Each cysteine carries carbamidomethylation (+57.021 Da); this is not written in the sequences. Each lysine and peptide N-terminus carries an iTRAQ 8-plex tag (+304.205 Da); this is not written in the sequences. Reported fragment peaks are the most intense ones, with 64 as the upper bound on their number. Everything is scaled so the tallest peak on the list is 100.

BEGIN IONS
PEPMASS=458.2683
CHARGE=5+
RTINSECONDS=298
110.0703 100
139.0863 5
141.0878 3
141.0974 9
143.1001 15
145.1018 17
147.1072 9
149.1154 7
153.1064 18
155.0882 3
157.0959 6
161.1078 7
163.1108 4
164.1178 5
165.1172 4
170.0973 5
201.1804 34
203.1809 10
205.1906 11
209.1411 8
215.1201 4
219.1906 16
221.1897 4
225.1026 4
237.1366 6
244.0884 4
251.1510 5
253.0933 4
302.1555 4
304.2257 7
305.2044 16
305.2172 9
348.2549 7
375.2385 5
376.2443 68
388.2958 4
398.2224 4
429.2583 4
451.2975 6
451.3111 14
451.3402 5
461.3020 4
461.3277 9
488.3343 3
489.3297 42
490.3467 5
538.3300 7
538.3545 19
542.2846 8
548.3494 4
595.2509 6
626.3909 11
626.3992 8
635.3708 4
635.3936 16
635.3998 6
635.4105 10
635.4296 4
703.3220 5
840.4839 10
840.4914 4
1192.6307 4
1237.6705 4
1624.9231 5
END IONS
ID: ALHVDQDHKPSK
Reliability: almost certain, 99%
Formula: C80[13C]21H167N28[15N]3O28
Monoisotopic mass: 2286.3212 Da
Intensity explained: 44%
Measured neutral mass: 2286.305 Da
Fragment ions: 110.0703: H immonium, 376.2443: b1, 489.3297: b2, 538.3545: y2, 451.3111: y1, 626.3909: b3, 461.3277: a2, 542.2846: b7^2, 348.2549: a1, 635.3998: y3, 251.1510: internal LH, 253.0933: internal DH, 840.4914: b5

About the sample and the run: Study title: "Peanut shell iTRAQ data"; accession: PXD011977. The origin of the sample is Arachis hypogaea. Recorded for this sample: run type: fraction series; material: shell; extract: high-pH reversed-phase peptide fraction; itraq channels: mixed treatment conditions. Digestion was done with trypsin. MS used: TripleTOF 5600.